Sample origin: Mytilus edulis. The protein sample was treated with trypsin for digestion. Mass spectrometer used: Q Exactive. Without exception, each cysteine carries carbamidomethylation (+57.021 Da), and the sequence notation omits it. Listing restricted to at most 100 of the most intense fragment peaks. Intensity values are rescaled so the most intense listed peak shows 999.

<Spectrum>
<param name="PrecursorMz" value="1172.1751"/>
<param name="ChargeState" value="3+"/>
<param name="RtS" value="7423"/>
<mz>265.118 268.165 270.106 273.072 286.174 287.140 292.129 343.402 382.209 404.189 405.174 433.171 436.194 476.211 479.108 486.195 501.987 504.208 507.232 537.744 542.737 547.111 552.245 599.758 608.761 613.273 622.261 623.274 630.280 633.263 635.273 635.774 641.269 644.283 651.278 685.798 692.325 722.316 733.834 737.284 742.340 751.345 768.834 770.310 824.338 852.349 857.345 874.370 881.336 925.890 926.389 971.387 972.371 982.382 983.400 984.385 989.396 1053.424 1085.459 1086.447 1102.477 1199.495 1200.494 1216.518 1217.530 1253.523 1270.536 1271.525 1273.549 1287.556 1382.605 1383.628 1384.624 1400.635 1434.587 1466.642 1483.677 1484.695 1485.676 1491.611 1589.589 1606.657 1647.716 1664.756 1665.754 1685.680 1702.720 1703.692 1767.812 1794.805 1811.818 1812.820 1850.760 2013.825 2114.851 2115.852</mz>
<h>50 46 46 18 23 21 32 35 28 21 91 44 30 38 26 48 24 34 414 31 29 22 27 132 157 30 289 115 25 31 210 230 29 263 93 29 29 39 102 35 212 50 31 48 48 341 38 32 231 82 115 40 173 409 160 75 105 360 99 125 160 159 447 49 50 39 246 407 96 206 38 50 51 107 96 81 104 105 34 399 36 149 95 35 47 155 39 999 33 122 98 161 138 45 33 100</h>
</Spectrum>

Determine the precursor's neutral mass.
Taking the proton mass 1.00728 off the m/z and then multiplying by 3 gives 3513.503 Da.

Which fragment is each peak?
265.118 (int TY); 268.165 (int AIT-H2O); 270.106 (int PN(+0.98)G); 286.174 (int AIT); 292.129 (int FSG); 433.171 (int PN(+0.98)GY); 436.194 (y3+); 486.195 (b9-H2O++); 504.208 (b5-NH3+); 507.232 (y4+); 542.737 (b10-H2O++); 599.758 (b11-H2O++); 608.761 (b11++); 622.261 (y5+); 635.273 (b12-H2O++); 635.774 (b12-NH3++); 641.269 (b6-NH3+); 644.283 (b12++); 651.278 (int PN(+0.98)GYAF); 737.284 (y6+); 742.340 (b14-H2O++); 751.345 (b14++); 770.310 (b7-NH3+); 852.349 (y16++); 857.345 (b8-NH3+); 874.370 (b8+); 881.336 (y8+); 925.890 (y17++); 926.389 (y17++ isotope); 971.387 (b9-H2O+); 972.371 (b9-NH3+); 982.382 (y9+); 989.396 (b9+); 1053.424 (y10+); 1085.459 (b10-NH3+); 1102.477 (b10+); 1199.495 (b11-NH3+); 1200.494 (y11+); 1216.518 (b11+); 1217.530 (b11+ isotope); 1253.523 (y12-H2O+); 1270.536 (b12-NH3+); 1271.525 (y12+); 1287.556 (b12+); 1383.628 (b13-NH3+); 1384.624 (b13-NH3+ isotope); 1400.635 (b13+); 1434.587 (y13+); 1483.677 (b14-H2O+); 1491.611 (y14+); 1589.589 (y15-NH3+); 1606.657 (y15+); 1647.716 (b15-NH3+); 1664.756 (b15+); 1665.754 (b15+ isotope); 1685.680 (y16-H2O+); 1703.692 (y16+); 1794.805 (b16-NH3+); 1811.818 (b16+); 1812.820 (b16+ isotope); 1850.760 (y17+); 2013.825 (y18+); 2114.851 (y19+)

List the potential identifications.
QTFSGHESDINAITYFPN(+0.98)GYAFATGSDDATCR
Confidence in the match: 0.99